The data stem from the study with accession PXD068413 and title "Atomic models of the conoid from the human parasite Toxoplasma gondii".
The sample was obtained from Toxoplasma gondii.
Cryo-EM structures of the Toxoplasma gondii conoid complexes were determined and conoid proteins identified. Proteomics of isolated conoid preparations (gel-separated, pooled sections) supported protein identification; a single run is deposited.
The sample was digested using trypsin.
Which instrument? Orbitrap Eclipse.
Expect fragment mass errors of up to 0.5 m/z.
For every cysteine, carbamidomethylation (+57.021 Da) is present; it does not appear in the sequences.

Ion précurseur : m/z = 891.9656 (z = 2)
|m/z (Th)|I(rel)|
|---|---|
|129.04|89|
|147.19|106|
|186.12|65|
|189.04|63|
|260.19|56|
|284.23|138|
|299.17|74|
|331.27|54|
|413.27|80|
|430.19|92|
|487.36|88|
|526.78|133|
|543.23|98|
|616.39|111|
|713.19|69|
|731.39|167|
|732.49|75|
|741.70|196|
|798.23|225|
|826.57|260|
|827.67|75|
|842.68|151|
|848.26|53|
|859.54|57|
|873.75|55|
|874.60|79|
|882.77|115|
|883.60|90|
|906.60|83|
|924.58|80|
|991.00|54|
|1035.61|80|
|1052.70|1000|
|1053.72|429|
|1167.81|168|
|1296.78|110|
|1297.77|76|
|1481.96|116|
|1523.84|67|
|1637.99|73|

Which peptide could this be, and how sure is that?
STLGQEDPEPIREALK 0.99

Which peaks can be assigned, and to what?
129.04  y1-H2O
147.19  y1
189.04  b2
260.19  y2
284.23  b3-H2O
487.36  b5
526.78  y9^2+
616.39  b6 or y5
713.19  y12^2+
731.39  b7
741.70  y13^2+
798.23  y14^2+
826.57  y7
827.67  y7 13C
882.77  precursor-H2O^2+
1035.61  y9-NH3
1052.70  y9
1053.72  y9 13C
1167.81  y10
1296.78  y11
1297.77  y11 13C
1481.96  y13
1523.84  b14

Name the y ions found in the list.
y1, y2, y7, y9, y10, y11, y12, y13 and y14.